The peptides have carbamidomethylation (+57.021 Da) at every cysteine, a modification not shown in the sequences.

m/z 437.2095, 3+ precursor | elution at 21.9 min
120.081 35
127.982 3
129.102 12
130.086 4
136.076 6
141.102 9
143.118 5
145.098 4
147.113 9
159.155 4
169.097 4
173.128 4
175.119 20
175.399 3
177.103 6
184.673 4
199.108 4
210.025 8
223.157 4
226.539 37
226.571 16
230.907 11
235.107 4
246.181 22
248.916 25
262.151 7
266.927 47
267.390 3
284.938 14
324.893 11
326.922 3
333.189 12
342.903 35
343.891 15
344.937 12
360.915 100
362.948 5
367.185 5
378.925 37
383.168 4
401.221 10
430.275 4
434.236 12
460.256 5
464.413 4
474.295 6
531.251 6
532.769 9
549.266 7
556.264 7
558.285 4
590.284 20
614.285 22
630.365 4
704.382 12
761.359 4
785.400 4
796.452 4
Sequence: GIRDGDFDTASR
Probability correct: 99%
Modifications: none
Molecular formula: C53H84N18O21
Calculated mass: 1308.6058 Da
Error: +0.6 ppm
From protein: Oxysterol-binding protein (FOMPIDRAFT_1026138, S8DM82)
Labelled peaks: Imm-F = 120.081 | a2 = 143.118 | y1 = 175.119 | y2 = 262.151 | y3 = 333.189 | y4 = 434.236 | y5-18 = 531.251 | y5 = 549.266 | b6 = 614.285 | b7 = 761.359

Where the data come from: This one is from Fomitopsis pinicola. The digestion used trypsin. Spectra from Orbitrap Exploris 480.